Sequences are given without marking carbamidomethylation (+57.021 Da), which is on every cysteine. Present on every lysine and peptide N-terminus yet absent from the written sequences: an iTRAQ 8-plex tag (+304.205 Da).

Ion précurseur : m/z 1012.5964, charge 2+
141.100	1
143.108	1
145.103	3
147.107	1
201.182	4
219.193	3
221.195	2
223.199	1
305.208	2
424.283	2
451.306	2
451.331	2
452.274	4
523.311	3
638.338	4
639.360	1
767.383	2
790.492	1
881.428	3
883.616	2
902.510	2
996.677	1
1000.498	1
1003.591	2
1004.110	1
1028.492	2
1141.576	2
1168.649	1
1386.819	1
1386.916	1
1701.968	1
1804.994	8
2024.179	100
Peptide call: FADENFIKK
Match probability: 90%
Alternatives: none close
Mods: only the fixed ones | Calculated mass: 2023.1870 Da | Mass error: -4.3 ppm | Matched intensity: 78% | Bonds covered: 8 of 8 | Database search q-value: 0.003 | Precursor neutral mass: 2023.178 Da | Residues the ladder does not order: none
Interpreted peaks: 451.306 (y1 +K) | 883.616 (y2 +K) | 996.677 (y3 +I) | 452.274 (b1 +F) | 523.311 (b2 +A) | 638.338 (b3 +D) | 767.383 (b4 +E) | 881.428 (b5 +N) | 1028.492 (b6 +F) | 1141.576 (b7 +I) | 424.283 (a1) | 1000.498 (a6) | 1003.591 (parent-H2O++) | 2024.179 (parent) | 305.208 (whole tag)

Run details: The biological source of the sample is Arachis hypogaea. Digestion enzyme: trypsin. The peptides were measured on TripleTOF 5600.